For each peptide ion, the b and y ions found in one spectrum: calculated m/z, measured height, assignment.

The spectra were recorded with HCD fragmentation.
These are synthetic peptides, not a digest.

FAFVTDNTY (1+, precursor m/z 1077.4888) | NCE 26
```
219.113|23 b2
283.129|6 y2
366.181|100 b3
397.172|7 y3
465.250|36 b4
512.199|5 y4
566.297|32 b5
613.246|59 y5
681.324|28 b6
712.315|20 y6
795.367|22 b7
859.383|15 y7
896.415|37 b8
```

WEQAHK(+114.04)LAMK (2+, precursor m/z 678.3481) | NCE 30
```
147.113|90 y1
278.153|85 y2
316.129|63 b2
349.190|69 y3
421.239|18 y6(2+)
444.188|36 b3
462.274|24 y4
515.225|17 b4
520.787|69 y8(2+)
585.308|73 y9(2+)
652.284|39 b5
704.412|57 y5
841.471|100 y6
894.422|31 b6
912.508|90 y7
1007.506|35 b7
1040.567|95 y8
1078.543|65 b8
1169.609|21 y9
1209.583|45 b9
```

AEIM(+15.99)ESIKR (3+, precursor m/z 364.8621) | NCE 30
```
175.119|36 y1
201.087|31 b2
252.169|5 y4(2+)
303.214|21 y2
314.171|3 b3
316.690|6 y5(2+)
390.208|66 y6(2+)
416.298|14 y3
446.750|41 y7(2+)
503.330|59 y4
511.271|5 y8(2+)
632.373|100 y5
779.408|47 y6
```

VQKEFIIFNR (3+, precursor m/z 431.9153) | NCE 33
```
175.119|54 y1
228.134|9 b2
289.162|17 y2
436.230|100 y3
485.272|10 b4
533.806|8 y8(2+)
549.314|98 y4
632.340|16 b5
662.398|16 y5
745.424|5 b6
809.467|14 y6
938.509|15 y7
```